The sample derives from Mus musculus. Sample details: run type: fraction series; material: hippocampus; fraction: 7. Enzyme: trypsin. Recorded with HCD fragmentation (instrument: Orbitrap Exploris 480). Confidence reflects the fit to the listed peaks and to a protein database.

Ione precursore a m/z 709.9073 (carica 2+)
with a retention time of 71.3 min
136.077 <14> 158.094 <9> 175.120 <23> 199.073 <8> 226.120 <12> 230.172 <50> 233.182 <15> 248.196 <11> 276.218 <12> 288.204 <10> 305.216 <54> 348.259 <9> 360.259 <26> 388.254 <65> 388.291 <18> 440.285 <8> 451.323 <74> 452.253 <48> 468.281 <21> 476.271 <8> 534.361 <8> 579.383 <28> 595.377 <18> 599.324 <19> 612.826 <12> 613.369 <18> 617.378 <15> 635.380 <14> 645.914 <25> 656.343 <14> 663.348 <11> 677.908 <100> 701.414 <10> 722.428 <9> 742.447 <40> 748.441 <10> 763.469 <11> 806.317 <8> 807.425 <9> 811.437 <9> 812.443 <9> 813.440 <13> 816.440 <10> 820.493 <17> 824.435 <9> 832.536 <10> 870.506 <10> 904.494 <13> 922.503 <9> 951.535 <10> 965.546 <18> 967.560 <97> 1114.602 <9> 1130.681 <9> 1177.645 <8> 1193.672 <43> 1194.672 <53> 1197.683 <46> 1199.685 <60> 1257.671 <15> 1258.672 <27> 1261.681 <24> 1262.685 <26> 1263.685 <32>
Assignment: [+304.2071]-YMGPAGSK[+304.2071]
Probability: 95%
Could also be: none found
Modified residues: a TMTpro tag on the N-terminus and a TMTpro tag on K8
Theoretical neutral mass: 1417.7885 Da
Error: +8.2 ppm
Share of listed intensity explained: 19%
Bonds covered: 5 of 7
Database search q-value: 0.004
Protein match: DNA mismatch repair protein Msh2 (Msh2, P43247)
Protein positions: 66-73
Species: Mus musculus
Observed mass: 1417.800 Da
Order not fixed by the main ion series: P4-A5, G6-S7
Fragment matches: Imm-Y at 136.077; intact tag at 305.216; a(1) at 440.285; y(1) at 451.323; b(1) at 468.281; y(7)²⁺ at 476.271; y(3) at 595.377; b(2) at 599.324; b(3) at 656.343; y(5) at 763.469; y(6) at 820.493; b(5) at 824.435; y(7) at 951.535